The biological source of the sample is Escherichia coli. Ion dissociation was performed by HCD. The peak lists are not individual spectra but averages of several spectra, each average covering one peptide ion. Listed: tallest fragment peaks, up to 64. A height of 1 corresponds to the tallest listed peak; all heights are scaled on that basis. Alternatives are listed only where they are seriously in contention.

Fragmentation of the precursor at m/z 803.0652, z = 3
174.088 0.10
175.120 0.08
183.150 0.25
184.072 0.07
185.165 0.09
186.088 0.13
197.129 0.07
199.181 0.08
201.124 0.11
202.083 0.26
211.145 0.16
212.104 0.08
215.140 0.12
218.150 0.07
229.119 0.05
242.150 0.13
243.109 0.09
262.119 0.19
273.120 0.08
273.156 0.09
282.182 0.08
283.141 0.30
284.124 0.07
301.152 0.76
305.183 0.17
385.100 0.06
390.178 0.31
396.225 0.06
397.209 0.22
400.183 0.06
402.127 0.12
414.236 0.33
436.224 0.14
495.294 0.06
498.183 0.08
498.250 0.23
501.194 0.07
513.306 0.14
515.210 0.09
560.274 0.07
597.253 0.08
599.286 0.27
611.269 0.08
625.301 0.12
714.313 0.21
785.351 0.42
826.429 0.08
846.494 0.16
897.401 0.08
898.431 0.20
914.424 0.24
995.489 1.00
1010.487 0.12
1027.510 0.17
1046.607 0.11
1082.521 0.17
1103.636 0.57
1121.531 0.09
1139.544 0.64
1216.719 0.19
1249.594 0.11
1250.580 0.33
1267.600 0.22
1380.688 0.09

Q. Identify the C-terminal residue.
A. Lysine, written K.

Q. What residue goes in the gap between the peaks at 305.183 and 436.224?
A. A difference of 131.041 is observed; it matches methionine (M), residue mass 131.040.

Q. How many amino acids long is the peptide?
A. Its length is 23 residues.

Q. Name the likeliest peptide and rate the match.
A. NSVLVDNGDLIQGSPLADYMSAK
Confidence: 99%

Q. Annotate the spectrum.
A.
174.088 a_2
183.150 internal-PL-CO
184.072 b_2-H2O
186.088 internal-QG
201.124 y_2-NH3
202.083 b_2
211.145 internal-PL
218.150 y_2
229.119 internal-DL
242.150 internal-IQ
273.120 internal-QGS
273.156 a_3
282.182 internal-PLA
283.141 b_3-H2O
284.124 b_3-NH3
301.152 b_3
305.183 y_3
396.225 b_4-H2O
397.209 b_4-NH3
400.183 internal-NGDL
402.127 internal-DNGD
414.236 b_4
436.224 y_4
495.294 b_5-H2O
498.250 y_9++
513.306 b_5
560.274 internal-PLADY
599.286 y_5
625.301 y_12-H2O++
714.313 y_6
785.351 y_7
897.401 b_9-NH3
898.431 y_8
914.424 b_9
995.489 y_9
1010.487 b_10-NH3
1027.510 b_10
1082.521 y_10
1121.531 y_11-H2O
1139.544 y_11
1249.594 y_12-H2O
1250.580 y_12-NH3
1267.600 y_12
1380.688 y_13

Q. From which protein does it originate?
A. 2',3'-cyclic-nucleotide 2'-phosphodiesterase/3'-nucleotidase (cpdB, P08331), residues 68 to 90.

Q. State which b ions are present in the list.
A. b2, b3, b4, b5, b9 and b10.

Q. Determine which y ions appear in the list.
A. y2, y3, y4, y5, y6, y7, y8, y9, y10, y11, y12 and y13.

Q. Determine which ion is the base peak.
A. The signal at m/z 995.489 is annotated y_9: the last 9 residues (PLADYMSAK), charge 1+.